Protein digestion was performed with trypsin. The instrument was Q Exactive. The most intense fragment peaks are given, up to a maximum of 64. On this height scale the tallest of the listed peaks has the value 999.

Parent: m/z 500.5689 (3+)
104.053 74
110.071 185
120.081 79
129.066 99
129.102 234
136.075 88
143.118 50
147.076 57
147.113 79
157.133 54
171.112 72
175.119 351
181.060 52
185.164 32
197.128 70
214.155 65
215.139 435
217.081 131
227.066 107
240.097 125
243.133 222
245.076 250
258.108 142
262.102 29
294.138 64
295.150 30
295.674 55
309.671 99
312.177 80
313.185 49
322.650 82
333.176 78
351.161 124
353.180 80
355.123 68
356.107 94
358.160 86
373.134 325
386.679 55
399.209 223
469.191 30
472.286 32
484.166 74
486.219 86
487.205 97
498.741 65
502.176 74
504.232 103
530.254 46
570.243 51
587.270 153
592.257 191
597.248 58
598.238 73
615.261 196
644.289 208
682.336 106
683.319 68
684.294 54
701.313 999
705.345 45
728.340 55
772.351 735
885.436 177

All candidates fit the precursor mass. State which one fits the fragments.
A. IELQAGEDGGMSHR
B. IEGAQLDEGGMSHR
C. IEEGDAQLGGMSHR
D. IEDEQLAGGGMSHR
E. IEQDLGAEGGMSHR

Option D: IEDEQLAGGGMSHR. The matched b and y ions number 9 for A, 9 for B, 11 for C, 18 for D and 10 for E.

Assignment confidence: very strong, 99%
Peak assignments:
  175.119 y1
  312.177 y2
  399.209 y3
  530.254 y4
  587.270 y5
  294.138 y5(2+)
  644.289 y6
  322.650 y6(2+)
  701.313 y7
  351.161 y7(2+)
  772.351 y8
  386.679 y8(2+)
  885.436 y9
  243.133 b2
  358.160 b3
  487.205 b4
  615.261 b5
  728.340 b6
  295.150 y2-NH3
  570.243 y5-NH3
  498.741 y10-NH3(2+)
  469.191 b4-H2O
  597.248 b5-H2O
  598.238 b5-NH3
  215.139 a2
  129.066 AG internal
  217.081 ED-CO internal
  227.066 ED-H2O internal
  240.097 EQ-H2O internal
  245.076 ED internal
  258.108 EQ internal
  313.185 QLA internal
  355.123 DEQ-H2O internal
  373.134 DEQ internal
  486.219 DEQL internal
  502.176 EDEQ internal
  104.053 imm. M
  110.071 imm. H